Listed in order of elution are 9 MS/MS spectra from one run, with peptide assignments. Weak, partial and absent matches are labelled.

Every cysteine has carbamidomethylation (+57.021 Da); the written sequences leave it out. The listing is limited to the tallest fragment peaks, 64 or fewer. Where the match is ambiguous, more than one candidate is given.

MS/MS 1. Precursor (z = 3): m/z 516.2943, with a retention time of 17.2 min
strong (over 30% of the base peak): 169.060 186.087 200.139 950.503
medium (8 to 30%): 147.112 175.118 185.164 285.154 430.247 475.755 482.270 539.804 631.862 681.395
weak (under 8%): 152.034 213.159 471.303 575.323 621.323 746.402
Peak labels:
y1	147.112
y4	482.270
y9	950.503
y9++	475.755
y10++	539.804
y11++	575.323
y12++	631.862
y13++	681.395
b2	186.087
b3	285.154
b2-NH3	169.060
int. VI-CO	185.164
int. AK	200.139
int. VI	213.159
Shortlist:
1. GQVIAKPGSINPHTK (confidence 0.65)
2. GQVLAKPGSINPHTK (confidence 0.30)
I/L variants: identical fragment masses.

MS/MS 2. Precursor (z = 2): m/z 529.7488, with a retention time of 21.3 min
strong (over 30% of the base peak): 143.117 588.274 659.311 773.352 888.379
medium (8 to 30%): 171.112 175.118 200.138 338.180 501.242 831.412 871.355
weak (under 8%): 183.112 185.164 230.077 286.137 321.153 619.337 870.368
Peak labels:
y1	175.118
y2	338.180
y3	501.242
y4	588.274
y5	659.311
y6	773.352
y7	888.379
b2	171.112
b3	286.137
y2-NH3	321.153
y7-H2O	870.368
y7-NH3	871.355
a2	143.117
int. DN	230.077
Shortlist:
1. GIDNASYYR (confidence 0.99)

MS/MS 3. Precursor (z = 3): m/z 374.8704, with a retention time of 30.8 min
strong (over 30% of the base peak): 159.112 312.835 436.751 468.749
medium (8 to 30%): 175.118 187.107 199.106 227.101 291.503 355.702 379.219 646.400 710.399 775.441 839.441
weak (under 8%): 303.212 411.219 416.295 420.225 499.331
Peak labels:
y1	175.118
y2	303.212
y3	416.295
y5	710.399
y5++	355.702
y6	839.441
y6++	420.225
y7++	468.749
y7+++	312.835
b2	187.107
y4-CH4SO	499.331
y5-CH4SO	646.400
y6-CH4SO	775.441
y6-H2O++	411.219
y7-CH4SO++	436.751
a2	159.112
int. PE-CO	199.106
int. PE	227.101
Shortlist:
1. SVPEFM(+15.99)LKR (confidence 0.99)

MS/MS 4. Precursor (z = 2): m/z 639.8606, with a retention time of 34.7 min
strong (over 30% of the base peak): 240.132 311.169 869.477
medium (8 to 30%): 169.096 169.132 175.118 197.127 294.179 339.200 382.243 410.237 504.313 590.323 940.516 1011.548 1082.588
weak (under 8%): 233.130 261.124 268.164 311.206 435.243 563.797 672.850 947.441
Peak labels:
y1	175.118
y9	869.477
y9++	435.243
y10	940.516
y11	1011.548
y12	1082.588
y13++	590.323
b2	197.127
b3	268.164
b4	339.200
b5	410.237
a2	169.132
a4	311.206
a5	382.243
int. PA	169.096
int. PAA	240.132
int. PAAA	311.169
Shortlist:
1. VPAAAPEGLGAVAR (confidence 0.90)

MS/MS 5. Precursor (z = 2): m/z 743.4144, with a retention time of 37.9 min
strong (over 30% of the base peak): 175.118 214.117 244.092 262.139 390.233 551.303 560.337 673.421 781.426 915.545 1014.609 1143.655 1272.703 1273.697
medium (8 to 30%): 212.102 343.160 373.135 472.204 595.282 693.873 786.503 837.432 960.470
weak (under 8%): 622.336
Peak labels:
y2	262.139
y3	390.233
y5	560.337
y6	673.421
y7	786.503
y8	915.545
y9	1014.609
y10	1143.655
y11	1272.703
y12++	693.873
b2	214.117
b3	343.160
b4	472.204
int. NE	244.092
int. NEE	373.135
y11 13C	1273.697
Shortlist:
1. VNEEVEIIGIKDK (confidence 0.99)

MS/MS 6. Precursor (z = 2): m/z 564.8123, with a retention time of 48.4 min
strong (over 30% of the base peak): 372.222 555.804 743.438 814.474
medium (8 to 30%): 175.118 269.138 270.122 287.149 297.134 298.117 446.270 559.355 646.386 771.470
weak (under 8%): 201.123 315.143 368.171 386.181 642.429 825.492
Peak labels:
y1	175.118
y4	446.270
y5	559.355
y6	646.386
y7	743.438
y7++	372.222
y8	814.474
b2	315.143
b3	386.181
b2-H2O	297.134
b2-NH3	298.117
b3-H2O	368.171
a2	287.149
prec-H2O++	555.804
int. SL	201.123
Shortlist:
1. QWAPSLGLTR (confidence 0.99)

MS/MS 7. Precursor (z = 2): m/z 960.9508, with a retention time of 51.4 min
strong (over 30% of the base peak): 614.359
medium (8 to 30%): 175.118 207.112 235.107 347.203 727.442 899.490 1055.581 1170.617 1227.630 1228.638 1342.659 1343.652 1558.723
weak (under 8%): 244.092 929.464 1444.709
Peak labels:
y1	175.118
y3	347.203
y6	614.359
y7	727.442
y9	899.490
y11	1055.581
y12	1170.617
y13	1227.630
y14	1342.659
y16	1558.723
b2	235.107
a2	207.112
int. QD	244.092
y13 13C	1228.638
y14 13C	1343.652
Shortlist:
1. SFQDTDGDGVGDIPGITAR (confidence 0.99)

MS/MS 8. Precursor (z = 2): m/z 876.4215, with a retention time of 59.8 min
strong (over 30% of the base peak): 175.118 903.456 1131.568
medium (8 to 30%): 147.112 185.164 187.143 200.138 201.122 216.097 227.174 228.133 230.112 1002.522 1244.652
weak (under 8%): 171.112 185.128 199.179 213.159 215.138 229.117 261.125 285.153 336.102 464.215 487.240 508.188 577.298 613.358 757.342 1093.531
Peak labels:
y1	147.112
y4	464.215
y5	577.298
y9	903.456
y10	1002.522
y11	1131.568
y12	1244.652
b3	230.112
b5	508.188
int. AL	185.128
int. EV-CO	201.122
int. EV	229.117
int. M(+15.99)I	261.125
int. GMM(+15.99)	336.102
Shortlist:
1. TAGMM(+15.99)IEVPSAALMADK (confidence 0.55)
2. TAGM(+15.99)MIEVPSAALMADK (confidence 0.45)
These differ only in where the modification sits.

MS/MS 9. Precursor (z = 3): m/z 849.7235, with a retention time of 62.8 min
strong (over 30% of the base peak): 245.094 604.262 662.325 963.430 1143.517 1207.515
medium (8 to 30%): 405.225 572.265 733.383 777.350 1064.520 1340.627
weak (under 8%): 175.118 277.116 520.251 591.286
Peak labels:
y1	175.118
y3	405.225
y4	520.251
y5	591.286
y6	662.325
y7	777.350
y8	963.430
y10	1207.515
y10++	604.262
b7	733.383
b10	1064.520
b12	1340.627
y10-CH4SO	1143.517
y10-CH4SO++	572.265
int. PM(+15.99)	245.094
int. EF	277.116
Shortlist:
1. TAAKDFVTTEFEPM(+15.99)WDAADVMR (confidence 0.90)

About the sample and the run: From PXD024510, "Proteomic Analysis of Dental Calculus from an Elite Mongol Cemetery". Sample details: organism: Homo sapiens; material: dental calculus (archaeological); extract: SP3 protein extraction, trypsin digest. The digest was prepared with trypsin. Spectrometer: Q Exactive.